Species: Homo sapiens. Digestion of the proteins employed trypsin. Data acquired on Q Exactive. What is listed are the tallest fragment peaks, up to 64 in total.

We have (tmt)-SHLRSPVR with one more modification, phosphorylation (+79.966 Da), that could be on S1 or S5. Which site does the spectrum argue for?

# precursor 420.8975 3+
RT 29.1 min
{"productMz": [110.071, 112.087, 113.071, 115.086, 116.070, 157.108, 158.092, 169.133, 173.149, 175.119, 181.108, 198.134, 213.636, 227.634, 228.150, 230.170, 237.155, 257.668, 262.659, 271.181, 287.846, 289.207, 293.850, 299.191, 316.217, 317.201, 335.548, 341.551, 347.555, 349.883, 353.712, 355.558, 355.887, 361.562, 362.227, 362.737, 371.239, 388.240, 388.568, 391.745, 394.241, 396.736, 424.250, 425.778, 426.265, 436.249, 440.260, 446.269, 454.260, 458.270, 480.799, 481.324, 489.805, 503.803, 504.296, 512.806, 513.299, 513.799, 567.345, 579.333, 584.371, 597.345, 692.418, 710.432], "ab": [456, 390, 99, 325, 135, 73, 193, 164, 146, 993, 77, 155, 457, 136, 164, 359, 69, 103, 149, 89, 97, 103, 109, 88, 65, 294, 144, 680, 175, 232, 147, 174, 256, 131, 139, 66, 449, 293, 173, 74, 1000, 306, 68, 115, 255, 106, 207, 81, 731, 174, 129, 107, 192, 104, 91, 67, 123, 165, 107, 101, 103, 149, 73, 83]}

Placement on S5 fits b1 at 317.201, b4^2 at 362.227 and b2 at 454.260; placement on S1 does not. Answer: S5 ((tmt)-SHLRS(ph)PVR).

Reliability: 0.99
Marked peaks: 175.119 -> y1 | 371.239 -> y3 | 317.201 -> b1 | 454.260 -> b2 | 227.634 -> b2^2 | 567.345 -> b3 | 362.227 -> b4^2 | 157.108 -> y1-H2O | 158.092 -> y1-NH3 | 440.260 -> y4-H3PO4 | 436.249 -> b2-H2O | 353.712 -> b4-NH3^2 | 396.736 -> b5-H3PO4^2 | 289.207 -> a1 | 426.265 -> a2 | 388.240 -> precursor-H3PO4^3 | 110.071 -> Imm-H | 112.087 -> Imm-R-NH3 | 230.170 -> cleaved tag